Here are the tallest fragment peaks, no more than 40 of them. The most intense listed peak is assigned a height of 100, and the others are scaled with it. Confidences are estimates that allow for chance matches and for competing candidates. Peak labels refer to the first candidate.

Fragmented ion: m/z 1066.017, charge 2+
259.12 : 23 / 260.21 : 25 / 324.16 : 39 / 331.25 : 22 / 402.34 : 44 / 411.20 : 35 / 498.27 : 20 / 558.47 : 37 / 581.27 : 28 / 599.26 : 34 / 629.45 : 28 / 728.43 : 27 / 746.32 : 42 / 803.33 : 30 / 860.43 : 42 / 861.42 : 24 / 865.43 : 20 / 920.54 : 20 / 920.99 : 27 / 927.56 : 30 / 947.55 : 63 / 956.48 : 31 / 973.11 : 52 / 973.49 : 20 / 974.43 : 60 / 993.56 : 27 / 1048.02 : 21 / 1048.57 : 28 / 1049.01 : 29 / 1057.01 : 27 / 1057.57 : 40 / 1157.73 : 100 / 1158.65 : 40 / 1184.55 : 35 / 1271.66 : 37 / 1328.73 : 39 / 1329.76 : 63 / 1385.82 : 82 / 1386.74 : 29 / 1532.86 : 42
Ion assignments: 260.21 [y(2) +LK] | 331.25 [y(3) +A] | 402.34 [y(4) +A] | 558.47 [y(6) +GV] | 629.45 [y(7) +A] | 947.55 [y(10) +SC(cam)A] | 1157.73 [y(12) +PI] | 1271.66 [y(13) +N] | 1328.73 [y(14) +G] | 1385.82 [y(15) +G] | 1532.86 [y(16) +F] | 973.11 [y(20)(2+)] | 324.16 [b(3) +GEH] | 411.20 [b(4) +S] | 498.27 [b(5) +S] | 599.26 [b(6) +T] | 746.32 [b(7) +F] | 803.33 [b(8) +G] | 974.43 [b(10) +GN] | 1184.55 [b(12) +PI] | 865.43 [b(18)(2+)] | 581.27 [b(6)-H2O] | 728.43 [b(7)-H2O] | 956.48 [b(10)-H2O] | 860.43 [b(9) or y(9)] | 1057.01 [prec-H2O(2+)] | 1158.65 [y(12)+i] | 1386.74 [y(15)+i]
Best hit: GEHSSTFGGNPISC(cam)AAGVAALK (secure, 99%)
Modified residues: carbamidomethylation on C14
Molecular formula: C90H143N27O31S
Calculated mass: 2130.0164 Da
Protein's organism: Nitrosopumilus maritimus

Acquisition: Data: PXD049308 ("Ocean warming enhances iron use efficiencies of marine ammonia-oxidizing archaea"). Taxon: Nitrosopumilus maritimus SCM1. Conditions of this sample: strain: SCM1; material: whole cells; medium: trace metal clean medium with 1 mM ammonia. The proteins were cleaved with trypsin. Spectra were acquired on Orbitrap Fusion. Fragment tolerance: 0.5 m/z.